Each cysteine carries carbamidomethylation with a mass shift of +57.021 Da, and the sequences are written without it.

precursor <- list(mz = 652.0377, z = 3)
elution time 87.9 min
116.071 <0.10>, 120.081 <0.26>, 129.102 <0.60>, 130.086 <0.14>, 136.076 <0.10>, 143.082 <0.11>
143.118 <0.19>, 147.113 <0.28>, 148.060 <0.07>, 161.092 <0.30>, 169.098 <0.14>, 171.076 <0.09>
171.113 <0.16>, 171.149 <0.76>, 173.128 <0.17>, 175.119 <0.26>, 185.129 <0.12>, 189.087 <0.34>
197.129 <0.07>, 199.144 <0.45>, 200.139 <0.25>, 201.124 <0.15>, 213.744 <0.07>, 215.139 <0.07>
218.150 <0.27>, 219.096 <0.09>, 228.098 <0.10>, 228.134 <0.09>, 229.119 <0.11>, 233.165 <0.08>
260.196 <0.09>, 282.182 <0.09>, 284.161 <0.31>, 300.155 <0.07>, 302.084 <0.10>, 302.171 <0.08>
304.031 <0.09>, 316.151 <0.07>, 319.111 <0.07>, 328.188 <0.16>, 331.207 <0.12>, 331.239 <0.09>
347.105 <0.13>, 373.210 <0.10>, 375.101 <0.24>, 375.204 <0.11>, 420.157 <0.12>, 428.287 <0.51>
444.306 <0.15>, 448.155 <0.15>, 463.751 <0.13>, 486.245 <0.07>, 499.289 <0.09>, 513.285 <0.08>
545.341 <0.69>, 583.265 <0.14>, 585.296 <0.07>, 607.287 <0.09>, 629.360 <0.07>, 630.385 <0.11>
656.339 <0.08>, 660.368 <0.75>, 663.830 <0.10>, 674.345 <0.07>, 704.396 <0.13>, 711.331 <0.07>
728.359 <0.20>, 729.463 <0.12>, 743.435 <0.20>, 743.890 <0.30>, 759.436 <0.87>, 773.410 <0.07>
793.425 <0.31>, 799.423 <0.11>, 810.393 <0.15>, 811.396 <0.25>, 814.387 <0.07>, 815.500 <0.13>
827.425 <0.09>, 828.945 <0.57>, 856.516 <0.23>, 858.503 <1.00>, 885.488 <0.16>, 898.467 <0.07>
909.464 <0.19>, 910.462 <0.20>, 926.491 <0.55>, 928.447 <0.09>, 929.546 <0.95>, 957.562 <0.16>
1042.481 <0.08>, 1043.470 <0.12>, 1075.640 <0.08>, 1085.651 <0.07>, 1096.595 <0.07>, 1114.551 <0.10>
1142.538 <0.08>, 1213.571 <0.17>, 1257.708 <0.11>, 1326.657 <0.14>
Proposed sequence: VVELKENNVAVVDTLGVR
Conf.: 99%
Formula: C85H148N24O28 | Precursor error: +0.9 ppm | Intensity explained: 37% | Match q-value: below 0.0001 | From protein: Hydrogenase assembly chaperone HypC/HupF (hypC, A0AAI8QGC3) | Protein positions: 9-26 | Measured neutral mass: 1953.091 Da
Identified fragments: 175.119: y1+ | 331.207: y3+ | 545.341: y5+ | 660.368: y6+ | 759.436: y7+ | 858.503: y8+ | 929.546: y9+ | 199.144: b2+ | 328.188: b3+ | 926.491: b8+ | 463.751: b8++ | 513.285: b9++ | 1096.595: b10+ | 909.464: b8-NH3+ | 171.149: a2+ | 316.151: int. VDT | 910.462: b8-NH3+ M+1

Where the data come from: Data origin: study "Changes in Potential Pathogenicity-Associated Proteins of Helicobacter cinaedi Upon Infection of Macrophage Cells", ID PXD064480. Sample source (organism): Helicobacter cinaedi CCUG 18818 = ATCC BAA-847. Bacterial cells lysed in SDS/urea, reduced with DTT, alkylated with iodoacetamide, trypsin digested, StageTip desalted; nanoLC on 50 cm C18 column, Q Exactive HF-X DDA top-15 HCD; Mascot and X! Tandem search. Sample conditions: strain: ATCC BAA-847. Digestion: trypsin.